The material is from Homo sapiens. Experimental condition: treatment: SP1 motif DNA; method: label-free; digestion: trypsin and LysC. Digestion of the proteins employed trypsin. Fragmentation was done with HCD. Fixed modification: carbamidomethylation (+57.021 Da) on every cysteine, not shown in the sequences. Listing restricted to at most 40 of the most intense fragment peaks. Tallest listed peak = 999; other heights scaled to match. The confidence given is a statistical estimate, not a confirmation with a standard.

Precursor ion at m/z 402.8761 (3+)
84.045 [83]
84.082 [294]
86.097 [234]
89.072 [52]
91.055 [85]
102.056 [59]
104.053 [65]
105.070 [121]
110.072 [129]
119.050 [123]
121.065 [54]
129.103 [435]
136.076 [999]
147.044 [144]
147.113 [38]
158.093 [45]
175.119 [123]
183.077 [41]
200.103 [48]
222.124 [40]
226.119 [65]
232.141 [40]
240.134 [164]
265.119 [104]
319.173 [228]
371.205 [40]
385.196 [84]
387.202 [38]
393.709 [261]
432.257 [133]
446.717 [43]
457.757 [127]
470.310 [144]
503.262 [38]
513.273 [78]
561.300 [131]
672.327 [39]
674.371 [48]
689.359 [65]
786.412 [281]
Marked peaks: 175.119 = y1; 232.141 = y2; 319.173 = y3; 432.257 = y4; 561.300 = y5; 689.359 = y6; 786.412 = y7; 393.709 = y7^2; 457.757 = y8^2; 158.093 = y1-NH3; 672.327 = y6-NH3; 385.196 = y7-NH3^2; 513.273 = y9-H2O^2; 265.119 = a2; 226.119 = int(PQ); 84.045 = imm(E-H2O); 84.082 = imm(K-NH3); 86.097 = imm(L/I); 102.056 = imm(E); 136.076 = imm(Y)
Candidates, best first:
1. YEKPQELSGR (0.99)
Calculated monoisotopic mass: 1205.6041 Da
Intensity explained: 65%
Bond coverage: 8 of 9
Protein's organism: Homo sapiens
Residues the ladder does not order: Y1-E2